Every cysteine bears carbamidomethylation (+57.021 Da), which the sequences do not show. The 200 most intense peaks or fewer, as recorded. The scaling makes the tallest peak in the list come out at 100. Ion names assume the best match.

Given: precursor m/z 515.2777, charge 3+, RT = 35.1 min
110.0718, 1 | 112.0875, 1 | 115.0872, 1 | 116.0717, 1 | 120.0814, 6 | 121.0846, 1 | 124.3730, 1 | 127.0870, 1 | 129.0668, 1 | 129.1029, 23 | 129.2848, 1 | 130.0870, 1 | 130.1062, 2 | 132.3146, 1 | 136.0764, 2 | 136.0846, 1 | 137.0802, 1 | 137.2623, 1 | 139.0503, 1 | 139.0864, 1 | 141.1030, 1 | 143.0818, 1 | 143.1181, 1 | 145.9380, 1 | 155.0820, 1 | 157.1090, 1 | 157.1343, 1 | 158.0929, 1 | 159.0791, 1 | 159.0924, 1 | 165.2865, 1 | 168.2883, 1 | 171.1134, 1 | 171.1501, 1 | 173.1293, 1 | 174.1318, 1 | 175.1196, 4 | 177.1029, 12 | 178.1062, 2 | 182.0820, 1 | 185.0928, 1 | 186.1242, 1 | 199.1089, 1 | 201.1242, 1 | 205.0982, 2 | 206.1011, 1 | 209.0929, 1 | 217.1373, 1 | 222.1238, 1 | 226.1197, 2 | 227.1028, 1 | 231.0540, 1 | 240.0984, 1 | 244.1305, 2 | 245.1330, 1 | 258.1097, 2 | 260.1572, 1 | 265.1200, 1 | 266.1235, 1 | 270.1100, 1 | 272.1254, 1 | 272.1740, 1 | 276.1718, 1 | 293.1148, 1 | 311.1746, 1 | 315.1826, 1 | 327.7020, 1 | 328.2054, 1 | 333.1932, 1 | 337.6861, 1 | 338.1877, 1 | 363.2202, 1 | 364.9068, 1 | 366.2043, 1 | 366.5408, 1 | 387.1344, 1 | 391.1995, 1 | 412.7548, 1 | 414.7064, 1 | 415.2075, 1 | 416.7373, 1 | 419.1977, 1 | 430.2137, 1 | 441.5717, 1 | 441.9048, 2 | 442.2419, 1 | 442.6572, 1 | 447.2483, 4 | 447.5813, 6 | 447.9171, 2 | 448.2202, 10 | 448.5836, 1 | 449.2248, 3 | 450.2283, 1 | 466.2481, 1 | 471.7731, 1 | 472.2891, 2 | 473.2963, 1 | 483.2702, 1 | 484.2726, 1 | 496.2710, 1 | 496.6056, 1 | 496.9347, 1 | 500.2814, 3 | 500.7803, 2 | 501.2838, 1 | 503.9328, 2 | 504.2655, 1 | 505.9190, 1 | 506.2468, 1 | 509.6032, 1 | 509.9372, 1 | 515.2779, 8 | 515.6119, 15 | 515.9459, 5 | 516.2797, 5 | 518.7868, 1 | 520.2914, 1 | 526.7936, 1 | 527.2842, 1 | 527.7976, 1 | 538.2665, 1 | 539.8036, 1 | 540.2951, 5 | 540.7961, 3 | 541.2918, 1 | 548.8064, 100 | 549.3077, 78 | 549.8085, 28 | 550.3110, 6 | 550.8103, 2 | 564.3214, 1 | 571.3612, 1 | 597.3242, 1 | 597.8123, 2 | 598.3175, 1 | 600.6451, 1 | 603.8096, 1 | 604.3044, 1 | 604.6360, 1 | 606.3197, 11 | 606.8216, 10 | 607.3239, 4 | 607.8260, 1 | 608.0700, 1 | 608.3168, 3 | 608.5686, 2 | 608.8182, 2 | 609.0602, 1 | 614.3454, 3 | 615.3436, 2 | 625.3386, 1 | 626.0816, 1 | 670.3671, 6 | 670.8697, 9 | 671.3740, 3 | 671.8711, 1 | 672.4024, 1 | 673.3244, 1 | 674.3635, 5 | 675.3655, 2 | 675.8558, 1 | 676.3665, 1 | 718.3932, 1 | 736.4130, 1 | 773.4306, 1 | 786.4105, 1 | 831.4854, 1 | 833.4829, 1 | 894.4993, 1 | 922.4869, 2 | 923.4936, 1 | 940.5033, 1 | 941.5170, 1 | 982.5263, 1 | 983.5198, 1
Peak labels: 175.1196 y(1), 614.3454 y(5), 471.7731 y(8)²⁺, 500.2814 y(9)²⁺, 548.8064 y(10)²⁺, 606.3197 y(11)²⁺, 670.3671 y(12)²⁺, 447.2483 y(12)³⁺, 496.2710 y(13)³⁺, 205.0982 b(2), 333.1932 b(3), 448.2202 b(4), 157.1090 y(1)-H2O, 158.0929 y(1)-NH3, 222.1238 y(3)-NH3²⁺, 982.5263 y(9)-NH3, 539.8036 y(10)-H2O²⁺, 540.2951 y(10)-NH3²⁺, 597.8123 y(11)-NH3²⁺, 315.1826 b(3)-H2O, 430.2137 b(4)-H2O, 177.1029 a(2), 509.6032 precursor-NH3³⁺, 515.2779 precursor³⁺, 127.0870 int. PG-CO, 129.0668 int. GA, 155.0820 int. PG, 226.1197 int. PGA, 244.1305 int. KD, 270.1100 int. DPG, 276.1718 int. FK, 391.1995 int. FKD, 483.2702 int. PGATR, 112.0875 Imm-R-NH3, 120.0814 Imm-F, 159.0924 Imm-W, 121.0846 Imm-F M+1, 178.1062 a(2) M+1, 206.1011 b(2) M+1, 245.1330 int. KD M+1, 447.5813 y(12)³⁺ M+1, 447.9171 y(12)³⁺ M+2, 449.2248 b(4) M+1, 450.2283 b(4) M+2, 484.2726 int. PGATR M+1, 496.6056 y(13)³⁺ M+1, 500.7803 y(9)²⁺ M+1, 501.2838 y(9)²⁺ M+2, 509.9372 precursor-NH3³⁺ M+1, 515.6119 precursor³⁺ M+1, 515.9459 precursor³⁺ M+2, 516.2797 precursor³⁺ M+3, 540.7961 y(10)-NH3²⁺ M+1, 549.3077 y(10)²⁺ M+1, 549.8085 y(10)²⁺ M+2, 550.3110 y(10)²⁺ M+3, 598.3175 y(11)-NH3²⁺ M+1, 606.8216 y(11)²⁺ M+1, 607.3239 y(11)²⁺ M+2, 607.8260 y(11)²⁺ M+3, 615.3436 y(5) M+1, 670.8697 y(12)²⁺ M+1, 671.3740 y(12)²⁺ M+2, 671.8711 y(12)²⁺ M+3
ID: GFKDPGATRPGVWR
Confidence: 90%
Modifications: none; Molecular formula: C70H106N22O18; Monoisotopic mass: 1542.8055 Da; Bond coverage: 8 of 13; Protein match: Protein KRBA1 (KRBA1, A5PL33); Protein positions: 586-599; Neutral mass: 1542.811 Da; Order not shown by the fragments: A7-R9, P10-W13

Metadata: The specimen is from Homo sapiens. The sample was digested using trypsin. Peptides were fragmented with HCD.